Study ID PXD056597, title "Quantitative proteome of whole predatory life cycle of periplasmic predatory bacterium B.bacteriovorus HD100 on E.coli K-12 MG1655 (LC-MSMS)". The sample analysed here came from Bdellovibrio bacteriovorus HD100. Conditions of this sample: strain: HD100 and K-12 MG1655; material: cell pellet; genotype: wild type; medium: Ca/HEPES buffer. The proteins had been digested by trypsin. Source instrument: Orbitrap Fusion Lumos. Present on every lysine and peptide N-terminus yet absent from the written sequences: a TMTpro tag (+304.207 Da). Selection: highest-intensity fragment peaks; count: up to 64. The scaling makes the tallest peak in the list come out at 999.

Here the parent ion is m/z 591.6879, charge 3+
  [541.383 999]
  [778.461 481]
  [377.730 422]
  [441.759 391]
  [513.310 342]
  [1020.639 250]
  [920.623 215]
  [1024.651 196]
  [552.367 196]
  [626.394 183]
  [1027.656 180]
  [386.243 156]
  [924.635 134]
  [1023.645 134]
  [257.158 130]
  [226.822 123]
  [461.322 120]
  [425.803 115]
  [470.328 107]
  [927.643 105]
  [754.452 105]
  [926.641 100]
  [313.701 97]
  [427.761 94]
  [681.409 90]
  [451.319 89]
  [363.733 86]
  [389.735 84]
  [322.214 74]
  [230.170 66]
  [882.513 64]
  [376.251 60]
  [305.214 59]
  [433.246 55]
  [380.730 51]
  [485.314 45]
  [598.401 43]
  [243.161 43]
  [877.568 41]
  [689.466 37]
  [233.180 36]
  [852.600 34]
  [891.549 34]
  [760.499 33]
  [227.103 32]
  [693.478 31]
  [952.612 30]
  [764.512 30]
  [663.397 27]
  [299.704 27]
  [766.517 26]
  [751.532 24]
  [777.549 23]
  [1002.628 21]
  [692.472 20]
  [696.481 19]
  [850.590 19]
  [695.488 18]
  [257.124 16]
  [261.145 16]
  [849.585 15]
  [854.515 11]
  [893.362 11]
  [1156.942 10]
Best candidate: AHLQQLPETK
Confidence in the match: 99%
Alternative assignments: none
Mods: only the fixed ones
Molecular formula: C67[13C]14H135N17[15N]4O22
Calculated mass: 1772.0442 Da
Precursor mass error: -1.3 ppm
Intensity explained: 45%
Cleavages seen: 9 of 9
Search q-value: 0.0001
Source protein: Uncharacterized protein (Bd2852, Q6MJC8)
Residues: 124-133
Neutral mass: 1772.042 Da
Residues whose order the peaks leave open: none
Interpreted peaks: y4 (778.461), b4++ (377.730), b5++ (441.759), b2 (513.310), y2 (552.367), b3 (626.394), b2++ (257.158), b4 (754.452), b3++ (313.701), y3 (681.409), y1 (451.319), y4++ (389.735), b5 (882.513), b1 (376.251), cleaved tag (305.214), b5-NH3++ (433.246), y4-H2O++ (380.730), a2 (485.314), a3 (598.401), y5 (891.549), internal PE (227.103), y3-H2O (663.397), internal QQ (257.124), a5 (854.515)